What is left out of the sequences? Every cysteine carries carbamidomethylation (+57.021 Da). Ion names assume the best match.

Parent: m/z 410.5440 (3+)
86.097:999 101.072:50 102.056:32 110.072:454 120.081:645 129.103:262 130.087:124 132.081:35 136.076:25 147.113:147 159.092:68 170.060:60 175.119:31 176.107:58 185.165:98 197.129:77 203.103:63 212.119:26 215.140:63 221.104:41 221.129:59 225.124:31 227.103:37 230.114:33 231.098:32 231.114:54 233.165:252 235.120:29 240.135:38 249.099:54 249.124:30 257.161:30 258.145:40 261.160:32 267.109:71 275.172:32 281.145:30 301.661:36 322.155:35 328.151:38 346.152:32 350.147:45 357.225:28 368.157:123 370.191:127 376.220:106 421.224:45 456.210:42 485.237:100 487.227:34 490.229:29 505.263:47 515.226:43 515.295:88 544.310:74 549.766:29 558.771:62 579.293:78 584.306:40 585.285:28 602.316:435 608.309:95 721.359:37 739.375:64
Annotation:
* 147.113 = y1 +K
* 275.172 = y2 +Q
* 376.220 = y3 +T
* 505.263 = y4 +E
* 602.316 = y5 +P
* 301.661 = y5 2+
* 739.375 = y6 +H
* 370.191 = y6 2+
* 485.237 = y8 2+ +TE
* 558.771 = y9 2+ +F
* 261.160 = b2 +LF
* 129.103 = y1-H2O
* 130.087 = y1-NH3
* 257.161 = y2-H2O
* 258.145 = y2-NH3
* 584.306 = y5-H2O
* 585.285 = y5-NH3
* 721.359 = y6-H2O
* 549.766 = y9-H2O 2+
* 233.165 = a2
* 203.103 = internal TE-CO
* 221.129 = internal FT-CO
* 227.103 = internal PE
* 230.114 = internal TQ
* 231.098 = internal TE
* 231.114 = internal FT-H2O
* 235.120 = internal HP
* 249.099 = internal EH-H2O
* 249.124 = internal FT
* 267.109 = internal EH
* 328.151 = internal PET
* 350.147 = internal TEH-H2O
* 368.157 = internal TEH
* 456.210 = internal PETQ
* 515.226 = internal FTEH
* 86.097 = immonium L/I
* 101.072 = immonium Q
* 102.056 = immonium E
* 110.072 = immonium H
* 120.081 = immonium F
Top hit: LFTEHPETQK
Estimated confidence: 0.99
Modifications: none
Theoretical neutral mass: 1228.6088 Da
Precursor error: +1.1 ppm
Share of listed intensity explained: 80%
Cleavages seen: 8 of 9
Source protein: Myoglobin (mb, A0A8C4ER11)
Location: 29-38
Species: Dicentrarchus labrax
Neutral mass: 1228.610 Da
Residues whose order the peaks leave open: T3-E4

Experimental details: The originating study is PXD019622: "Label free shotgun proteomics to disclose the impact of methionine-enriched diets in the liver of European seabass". This one is from Dicentrarchus labrax. Sample details: material: liver; time: 85 days of feeding. The peptides result from digestion with trypsin. Instrument = Q Exactive.